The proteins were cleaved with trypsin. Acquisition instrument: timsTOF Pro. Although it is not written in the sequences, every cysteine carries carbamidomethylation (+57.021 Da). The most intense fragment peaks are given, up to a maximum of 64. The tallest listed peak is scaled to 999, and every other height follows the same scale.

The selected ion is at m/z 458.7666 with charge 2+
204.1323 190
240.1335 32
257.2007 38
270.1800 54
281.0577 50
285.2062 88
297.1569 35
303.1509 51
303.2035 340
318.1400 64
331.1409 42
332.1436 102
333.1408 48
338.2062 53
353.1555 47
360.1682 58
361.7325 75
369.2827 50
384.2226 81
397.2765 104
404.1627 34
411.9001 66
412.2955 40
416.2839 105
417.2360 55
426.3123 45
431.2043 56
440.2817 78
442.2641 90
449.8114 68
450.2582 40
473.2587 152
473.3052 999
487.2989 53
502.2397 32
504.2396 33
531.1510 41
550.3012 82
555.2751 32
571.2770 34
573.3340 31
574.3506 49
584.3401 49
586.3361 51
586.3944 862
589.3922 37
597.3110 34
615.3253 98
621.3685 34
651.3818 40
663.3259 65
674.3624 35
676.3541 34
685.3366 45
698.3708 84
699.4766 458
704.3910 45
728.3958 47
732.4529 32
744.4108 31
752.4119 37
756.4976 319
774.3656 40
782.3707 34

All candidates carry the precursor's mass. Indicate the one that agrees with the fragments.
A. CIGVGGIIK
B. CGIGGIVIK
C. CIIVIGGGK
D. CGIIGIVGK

Selected: D, CGIIGIVGK.

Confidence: 0.99
Peak labels: y2 204.13 | y3 303.20 | y4 416.28 | y5 473.31 | y6 586.39 | y7 699.48 | y8 756.50 | b3 331.14 | b8-H2O 752.41 | a3 303.15 | parent-NH3(2+) 450.26 | internal GIV 270.18 | internal IIGI 397.28